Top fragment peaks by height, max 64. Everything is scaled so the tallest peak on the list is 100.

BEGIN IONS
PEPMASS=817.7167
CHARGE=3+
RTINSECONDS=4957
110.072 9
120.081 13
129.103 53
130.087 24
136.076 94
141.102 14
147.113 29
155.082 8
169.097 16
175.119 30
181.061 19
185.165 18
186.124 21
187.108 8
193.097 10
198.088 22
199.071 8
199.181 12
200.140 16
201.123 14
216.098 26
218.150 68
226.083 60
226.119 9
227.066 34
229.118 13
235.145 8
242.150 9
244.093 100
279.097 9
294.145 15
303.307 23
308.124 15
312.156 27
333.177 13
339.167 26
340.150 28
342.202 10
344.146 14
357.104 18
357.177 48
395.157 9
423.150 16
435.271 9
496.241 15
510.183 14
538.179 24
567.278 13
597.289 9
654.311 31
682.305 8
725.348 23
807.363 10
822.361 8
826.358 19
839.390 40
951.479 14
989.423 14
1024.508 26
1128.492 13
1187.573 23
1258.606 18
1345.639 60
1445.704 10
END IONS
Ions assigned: 129.103 [y1-H2O] | 130.087 [y1-NH3] | 136.076 [imm. Y] | 147.113 [y1] | 169.097 [int. VS-H2O] | 187.108 [int. VS] | 200.140 [y2-H2O] | 201.123 [y2-NH3] | 216.098 [a2] | 218.150 [y2] | 226.083 [b2-H2O] | 227.066 [b2-NH3] | 229.118 [int. DI] | 244.093 [b2] | 279.097 [int. YD] | 308.124 [int. SGY] | 333.177 [y3] | 339.167 [b3-H2O] | 340.150 [b3-NH3] | 342.202 [int. DIL] | 344.146 [int. LDD] | 357.177 [b3] | 423.150 [int. DSGY] | 496.241 [y4] | 567.278 [b5-H2O] | 597.289 [y5] | 654.311 [y6] | 682.305 [b6-H2O] | 725.348 [y7] | 822.361 [y8-NH3] | 826.358 [b8-H2O] | 839.390 [y8] | 989.423 [b9-H2O] | 1024.508 [y9] | 1187.573 [y10] | 1258.606 [y11] | 1345.639 [y12]
Suggested sequence: QDILDDSGYVSAYK[Carbamidomethyl]NAGTYDAK
Confidence: 90%
Lower-ranked matches: none found
Mods: carbamidomethylation on K14
Chemical formula: C106H159N27O40
Monoisotopic mass: 2450.1238 Da
Precursor mass error: +1.8 ppm
Share of listed intensity explained: 73%
Bond coverage: 14 of 21
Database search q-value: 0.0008
Protein: Tubulin polymerization-promoting protein family member 3 (Tppp3, Q9CRB6)
Position in protein: 152-173
Species: Mus musculus
Order not fixed by the main ion series: Q1-D2, L4-V10

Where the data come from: Source organism: Mus musculus. Sample details: strain: C57BL/6J; material: isolated lung alveolar type 2 cells; genotype: Sftpc I73T knock-in (I73T/CreERT). For digestion, trypsin was used. These are HCD spectra acquired on Q Exactive HF.